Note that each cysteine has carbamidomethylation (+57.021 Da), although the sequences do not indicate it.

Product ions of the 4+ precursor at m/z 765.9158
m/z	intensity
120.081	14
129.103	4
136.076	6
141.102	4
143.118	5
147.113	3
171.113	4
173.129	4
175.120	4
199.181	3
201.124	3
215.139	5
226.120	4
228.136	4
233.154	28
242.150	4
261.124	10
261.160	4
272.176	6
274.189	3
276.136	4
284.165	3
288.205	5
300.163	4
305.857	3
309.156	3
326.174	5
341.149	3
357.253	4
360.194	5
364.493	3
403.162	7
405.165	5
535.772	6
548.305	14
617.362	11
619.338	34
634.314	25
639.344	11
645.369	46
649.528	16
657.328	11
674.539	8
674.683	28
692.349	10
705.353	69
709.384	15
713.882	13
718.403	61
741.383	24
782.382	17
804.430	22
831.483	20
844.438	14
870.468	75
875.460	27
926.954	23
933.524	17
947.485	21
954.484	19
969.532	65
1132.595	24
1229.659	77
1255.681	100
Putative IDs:
* IRDFLPGATLENVTTADAATATLVASATAAK - highly likely, 90%
Molecular formula: C133H222N36O46
Monoisotopic mass: 3059.6139 Da
Share of listed intensity explained: 35%
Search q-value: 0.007
Organism: Toxoplasma gondii
Order taken from the database: I1-L5, P6-A8, T9-V13, T14-T22, S26-A30
Fragment matches:
120.081	14	F immonium
129.103	4	y1-H2O
136.076	6	none
141.102	4	none
143.118	5	none
147.113	3	y1
171.113	4	none
173.129	4	none
175.120	4	none
199.181	3	none
201.124	3	y2-NH3
215.139	5	none
226.120	4	none
228.136	4	none
233.154	28	none
242.150	4	none
261.124	10	none
261.160	4	none
272.176	6	none
274.189	3	none
276.136	4	none
284.165	3	none
288.205	5	none
300.163	4	none
305.857	3	none
309.156	3	none
326.174	5	none
341.149	3	none
357.253	4	none
360.194	5	none
364.493	3	none
403.162	7	none
405.165	5	none
535.772	6	none
548.305	14	y6
617.362	11	none
619.338	34	y7
634.314	25	none
639.344	11	none
645.369	46	b5
649.528	16	none
657.328	11	none
674.539	8	none
674.683	28	none
692.349	10	none
705.353	69	none
709.384	15	none
713.882	13	b13^2+
718.403	61	y8
741.383	24	none
782.382	17	none
804.430	22	none
831.483	20	y9
844.438	14	none
870.468	75	b8
875.460	27	none
926.954	23	none
933.524	17	none
947.485	21	none
954.484	19	b9-NH3
969.532	65	none
1132.595	24	none
1229.659	77	y14-NH3
1255.681	100	none

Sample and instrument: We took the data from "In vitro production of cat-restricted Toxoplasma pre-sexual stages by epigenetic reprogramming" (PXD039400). The study covers Homo sapiens and Toxoplasma gondii RH. Experimental condition: strain: RH AP2XII-1 mAID / AP2XI-2 mAID; material: infected human foreskin fibroblast cells; genotype: AP2XII-1 and AP2XI-2 conditional double knockdown (auxin-inducible degron); treatment: indole-3-acetic acid (AP2 depletion); time: 48 h; medium: DMEM with 10% fetal bovine serum. Proteins were digested with trypsin. Analysis was carried out on Q Exactive HF.